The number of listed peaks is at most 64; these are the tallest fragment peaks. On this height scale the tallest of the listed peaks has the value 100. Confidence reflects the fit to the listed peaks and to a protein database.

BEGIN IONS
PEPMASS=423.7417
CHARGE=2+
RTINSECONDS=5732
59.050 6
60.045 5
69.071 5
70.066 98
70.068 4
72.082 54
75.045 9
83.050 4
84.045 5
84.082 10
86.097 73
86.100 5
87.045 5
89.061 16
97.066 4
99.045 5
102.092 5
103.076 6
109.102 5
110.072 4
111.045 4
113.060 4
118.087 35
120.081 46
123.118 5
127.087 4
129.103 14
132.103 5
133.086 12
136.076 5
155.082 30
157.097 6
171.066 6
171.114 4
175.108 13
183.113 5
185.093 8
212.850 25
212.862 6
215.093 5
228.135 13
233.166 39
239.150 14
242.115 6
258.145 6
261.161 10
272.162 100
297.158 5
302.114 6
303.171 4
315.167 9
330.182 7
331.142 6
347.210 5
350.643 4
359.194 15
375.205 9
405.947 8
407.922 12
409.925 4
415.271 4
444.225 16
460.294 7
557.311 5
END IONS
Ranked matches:
#1 FLGGLSPGV (99%)
Modified residues: none
Chemical formula: C40H63N9O11
Theoretical neutral mass: 845.4647 Da
Error: +4.9 ppm
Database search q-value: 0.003
From protein: General transcription factor IIH subunit 4 (GTF2H4, Q92759)
Location: 22-30
Stretches of unproven order: F1-L2
Labelled peaks: y1 (118.09) | y2 (175.11) | y3 (272.16) | y4 (359.19) | b2 (261.16) | b4 (375.21) | y2-H2O (157.10) | b6-H2O (557.31) | a2 (233.17) | a4 (347.21) | internal-PG-CO (127.09) | internal-PG (155.08) | internal-LG (171.11) | internal-SP (185.09) | internal-LGG (228.14) | internal-SPG (242.12) | internal-GLS (258.15) | internal-GGLS (315.17) | immonium S (60.05) | immonium P (70.07) | immonium V (72.08) | immonium L/I (86.10) | immonium F (120.08)

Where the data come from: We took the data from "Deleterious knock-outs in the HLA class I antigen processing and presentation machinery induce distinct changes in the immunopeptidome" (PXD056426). Species of origin: Homo sapiens. Recorded for this sample: strain: HAP1; material: cultured cells; extract: HLA class I immunopeptides (W6/32 immunoprecipitation). Proteolytic digestion was not part of the sample preparation. The instrument in this experiment was Q Exactive HF; ions were fragmented by HCD.